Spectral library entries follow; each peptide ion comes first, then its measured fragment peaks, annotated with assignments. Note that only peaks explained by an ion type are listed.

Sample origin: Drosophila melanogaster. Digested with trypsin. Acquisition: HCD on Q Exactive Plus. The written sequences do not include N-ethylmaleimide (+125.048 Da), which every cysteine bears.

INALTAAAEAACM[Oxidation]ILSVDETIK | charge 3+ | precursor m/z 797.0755
791.415=100 <y7>
904.499=88 <y8>
299.171=41 <b3>
1017.583=32 <y9>
605.314=29 <y5>
228.134=26 <b2>
704.383=24 <y6>
1392.676=16 <y11>
1164.618=15 <y10>
855.457=13 <b9>
997.532=12 <b11>
1463.712=10 <y12>
655.378=9 <b7>
926.495=9 <b10>
361.245=9 <y3>
490.288=9 <y4>
376.100=9 <int. CM[Oxidation]>
726.415=9 <b8>
1372.625=8 <b13>
696.842=7 <y11^2>
584.341=7 <b6>
412.256=7 <b4>
1534.750=7 <y13>
272.124=6 <int. AAE>
489.184=6 <int. CM[Oxidation]I>
1100.620=6 <y10-64>
637.367=6 <b7-18>
343.161=5 <int. AAAE>
260.197=5 <y2>
1328.678=5 <y11-64>
1225.590=5 <b12>
384.260=5 <a4>
495.293=5 <b5-18>
201.087=4 <int. AE>
513.304=4 <b5>
566.330=4 <b6-18>
400.219=4 <int. NALT>
447.137=4 <int. ACM[Oxidation]>
708.405=4 <b8-18>
837.447=4 <b9-18>
638.352=4 <b7-17>
244.129=4 <int. TAA>
211.108=4 <b2-17>
315.166=4 <int. TAAA>
1399.714=4 <y12-64>
Certainty: very high